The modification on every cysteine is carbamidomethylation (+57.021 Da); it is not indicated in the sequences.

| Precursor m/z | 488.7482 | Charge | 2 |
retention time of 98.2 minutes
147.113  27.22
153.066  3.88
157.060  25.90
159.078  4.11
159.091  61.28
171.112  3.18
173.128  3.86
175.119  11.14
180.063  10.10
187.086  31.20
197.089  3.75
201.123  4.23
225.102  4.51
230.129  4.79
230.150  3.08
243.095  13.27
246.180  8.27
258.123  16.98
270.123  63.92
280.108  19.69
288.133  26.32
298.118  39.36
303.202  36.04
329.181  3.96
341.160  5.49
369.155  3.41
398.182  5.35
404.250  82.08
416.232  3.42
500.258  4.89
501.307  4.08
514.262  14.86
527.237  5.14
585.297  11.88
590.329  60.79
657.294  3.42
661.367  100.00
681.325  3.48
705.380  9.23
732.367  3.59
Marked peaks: 147.113 is y1 +K, 246.180 is y2 +V, 303.202 is y3 +G, 404.250 is y4 +T, 590.329 is y5 +W, 661.367 is y6 +A, 298.118 is b2-18, 369.155 is b3-18, 288.133 is a2, 159.078 is internal-TG, 230.129 is internal-WA-28, 258.123 is internal-WA, 159.091 is imm W
Putative peptide: EWAWTGVK
Estimated confidence: 99%
Theoretical neutral mass: 975.4814 Da | Mass error: +0.4 ppm | Bonds covered: 6 of 7 | Protein match: Uncharacterized protein (B9G79_16940, A0A1Z3NCC3) | Protein's organism: Bdellovibrio bacteriovorus

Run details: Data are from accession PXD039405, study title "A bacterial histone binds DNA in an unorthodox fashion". Digestion of the proteins employed trypsin. Fragmentation technique: HCD.